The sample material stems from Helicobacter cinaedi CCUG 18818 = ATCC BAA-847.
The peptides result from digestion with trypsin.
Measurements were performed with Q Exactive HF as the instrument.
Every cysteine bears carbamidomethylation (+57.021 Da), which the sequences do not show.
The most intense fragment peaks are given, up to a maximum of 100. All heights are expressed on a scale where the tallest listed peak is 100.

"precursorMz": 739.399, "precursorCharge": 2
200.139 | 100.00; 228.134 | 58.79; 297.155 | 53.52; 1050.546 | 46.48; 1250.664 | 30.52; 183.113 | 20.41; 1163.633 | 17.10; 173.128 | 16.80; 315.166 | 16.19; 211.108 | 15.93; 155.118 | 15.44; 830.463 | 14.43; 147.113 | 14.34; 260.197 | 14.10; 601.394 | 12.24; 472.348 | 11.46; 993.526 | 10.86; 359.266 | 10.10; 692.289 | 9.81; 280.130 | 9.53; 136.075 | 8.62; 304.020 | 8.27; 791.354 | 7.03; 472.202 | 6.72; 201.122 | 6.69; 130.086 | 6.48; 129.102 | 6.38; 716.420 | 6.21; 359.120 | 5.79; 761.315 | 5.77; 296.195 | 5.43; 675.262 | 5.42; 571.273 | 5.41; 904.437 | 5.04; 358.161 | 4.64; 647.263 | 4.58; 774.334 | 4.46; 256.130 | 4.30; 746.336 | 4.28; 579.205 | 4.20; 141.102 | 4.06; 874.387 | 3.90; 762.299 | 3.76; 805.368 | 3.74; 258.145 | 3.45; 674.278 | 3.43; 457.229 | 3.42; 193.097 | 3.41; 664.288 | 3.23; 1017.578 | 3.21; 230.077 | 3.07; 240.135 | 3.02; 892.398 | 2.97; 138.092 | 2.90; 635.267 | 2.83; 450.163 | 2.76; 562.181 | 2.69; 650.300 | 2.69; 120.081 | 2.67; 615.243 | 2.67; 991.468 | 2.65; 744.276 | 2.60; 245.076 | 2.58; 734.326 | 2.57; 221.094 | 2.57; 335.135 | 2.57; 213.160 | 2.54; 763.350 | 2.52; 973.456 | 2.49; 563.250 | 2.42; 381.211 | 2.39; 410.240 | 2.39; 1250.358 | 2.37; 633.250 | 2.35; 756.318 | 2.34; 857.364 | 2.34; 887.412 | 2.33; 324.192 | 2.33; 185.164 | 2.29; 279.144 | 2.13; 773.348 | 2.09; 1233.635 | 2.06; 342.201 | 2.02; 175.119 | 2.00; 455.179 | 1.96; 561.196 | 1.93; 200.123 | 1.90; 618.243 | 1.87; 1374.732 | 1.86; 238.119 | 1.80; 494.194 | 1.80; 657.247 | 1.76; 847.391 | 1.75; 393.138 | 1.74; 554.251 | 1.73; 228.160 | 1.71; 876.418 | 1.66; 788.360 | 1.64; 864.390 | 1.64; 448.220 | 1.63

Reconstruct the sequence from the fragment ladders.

In neutral form, the 2+ precursor at m/z 739.399 has a mass of 1476.783 Da.

We read the y series from the C-terminus, starting from water plus a proton (19.018):
y1 147.113: +128.095 = K
y2 260.197: +113.084 = L/I
y3 359.266: +99.069 = V
y4 472.348: +113.082 = L/I
y5 601.394: +129.046 = E
y6 716.420: +115.026 = D
y7 830.463: +114.043 = N
y8 993.526: +163.063 = Y
y9 1050.546: +57.020 = G
y10 1163.633: +113.087 = L/I
y11 1250.664: +87.031 = S
Subtract the last y ion from the whole peptide (MH+): 227.13 = possibly A + R, or L/I + N, or Q + V (order not shown)

b series, N-terminal end first, starting from the mass of a proton (1.007):
b2 228.134: +227.127 = possibly A + R, or L/I + N, or Q + V (order not shown)
b3 315.166: +87.032 = S

From these steps alone: [227.127]SLGYNDELVLK. Leu and Ile weigh the same, so both are written L.

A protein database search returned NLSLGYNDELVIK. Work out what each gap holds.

227.127: NL, 227.127 by calculation
Total: 1476.782 Da calculated, 1476.783 Da from the precursor.

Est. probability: 99%
Assigned peaks: 200.14 is a2, 228.13 is b2, 297.16 is b3-H2O, 1050.55 is y9, 1250.66 is y11, 183.11 is internal LS-H2O, 1163.63 is y10, 173.13 is internal LS-CO, 315.17 is b3, 211.11 is b2-NH3, 830.46 is y7, 147.11 is y1, 260.20 is y2, 601.39 is y5, 472.35 is y4, 993.53 is y8, 359.27 is y3, 136.08 is Y immonium, 472.20 is internal NDEL, 201.12 is internal LS, 130.09 is y1-NH3, 129.10 is y1-H2O, 716.42 is y6, 359.12 is internal NDE, 358.16 is internal DEL, 258.15 is internal SLG, 457.23 is internal DELV, 193.10 is internal GY-CO, 230.08 is internal ND, 240.14 is internal SLG-H2O, 450.16 is internal GYND, 245.08 is internal DE, 221.09 is internal GY, 335.14 is internal GYN, 213.16 is internal LV, 410.24 is b4-H2O, 324.19 is internal ELV-H2O, 185.16 is internal LV-CO, 1233.64 is y11-NH3, 342.20 is internal ELV, 393.14 is internal YND, 448.22 is internal LGYN